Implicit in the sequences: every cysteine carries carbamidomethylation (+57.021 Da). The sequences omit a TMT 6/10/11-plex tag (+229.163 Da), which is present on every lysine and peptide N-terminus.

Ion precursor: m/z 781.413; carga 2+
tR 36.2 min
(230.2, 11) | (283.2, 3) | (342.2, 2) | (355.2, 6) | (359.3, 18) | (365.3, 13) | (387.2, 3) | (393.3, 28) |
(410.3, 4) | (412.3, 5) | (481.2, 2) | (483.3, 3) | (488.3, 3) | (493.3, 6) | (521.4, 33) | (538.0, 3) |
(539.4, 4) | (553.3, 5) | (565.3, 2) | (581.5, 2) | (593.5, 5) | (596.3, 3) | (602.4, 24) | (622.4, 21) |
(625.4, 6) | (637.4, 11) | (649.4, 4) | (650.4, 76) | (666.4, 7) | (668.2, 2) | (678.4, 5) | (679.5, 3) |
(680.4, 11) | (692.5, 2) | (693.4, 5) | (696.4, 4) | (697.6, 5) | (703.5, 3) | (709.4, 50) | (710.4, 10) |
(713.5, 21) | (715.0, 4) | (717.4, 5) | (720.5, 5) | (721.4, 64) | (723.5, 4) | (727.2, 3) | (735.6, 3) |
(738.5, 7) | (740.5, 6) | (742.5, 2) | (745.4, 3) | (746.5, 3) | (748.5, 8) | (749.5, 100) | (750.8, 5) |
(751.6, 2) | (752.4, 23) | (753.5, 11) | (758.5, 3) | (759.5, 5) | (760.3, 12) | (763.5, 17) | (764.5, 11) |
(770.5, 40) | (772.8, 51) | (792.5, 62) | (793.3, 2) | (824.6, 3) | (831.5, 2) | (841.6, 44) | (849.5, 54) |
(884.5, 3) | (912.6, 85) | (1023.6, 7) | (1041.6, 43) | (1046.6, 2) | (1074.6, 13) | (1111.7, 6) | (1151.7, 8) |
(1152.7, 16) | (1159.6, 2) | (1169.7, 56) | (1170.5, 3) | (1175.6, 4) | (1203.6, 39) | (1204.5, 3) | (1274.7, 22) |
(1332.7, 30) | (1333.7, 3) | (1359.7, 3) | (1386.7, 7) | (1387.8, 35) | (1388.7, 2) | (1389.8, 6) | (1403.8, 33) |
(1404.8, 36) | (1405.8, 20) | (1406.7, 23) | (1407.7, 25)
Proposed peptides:
1. YQEAAGPQEALR, 0.99
Calculated mass: 1560.8099 Da; Cleavages seen: 10 of 11; Precursor neutral mass: 1560.811 Da; Residues whose order the peaks leave open: P7-Q8
Assigned peaks:
912.6,y(9)
650.4,b(3)
721.4,b(4)
792.5,b(5)
1169.7,y(11)
849.5,b(6)
772.8,parent-H2O 2+
841.6,y(8)
1041.6,y(10)
770.5,y(7)
1203.6,b(9)
1387.8,b(11)
521.4,b(2)
393.3,b(1)
752.4,y(7)-H2O
1274.7,b(10)
622.4,a(3)
713.5,y(6)
359.3,y(3)
1152.7,y(11)-NH3
1074.6,b(8)
365.3,a(1)
1151.7,y(11)-H2O
1023.6,y(10)-H2O
493.3,a(2)
693.4,a(4)
1175.6,a(9)
696.4,y(6)-NH3
488.3,y(4)
1170.5,y(11) iso1
824.6,y(8)-NH3
1359.7,a(11)
703.5,b(4)-H2O
1204.5,b(9) iso1
793.3,b(5) iso1
1046.6,a(8)
342.2,y(3)-NH3
1388.7,b(11) iso1
831.5,b(6)-H2O

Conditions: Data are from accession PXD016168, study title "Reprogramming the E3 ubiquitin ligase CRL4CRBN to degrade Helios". The specimen is from Homo sapiens. Recorded for this sample: run type: fraction series; strain: Jurkat; material: cells; health: T-cell acute lymphoblastic leukemia cell line; time: 4 hours; tmt channels: vehicle (DMSO) x3, ALV1 1 µM, ALV2 1 µM; fraction: 22. Proteins were digested with trypsin. Spectra from Orbitrap Fusion Lumos, fragmentation method CID. MS2 resolution: low (0.5 m/z tolerance).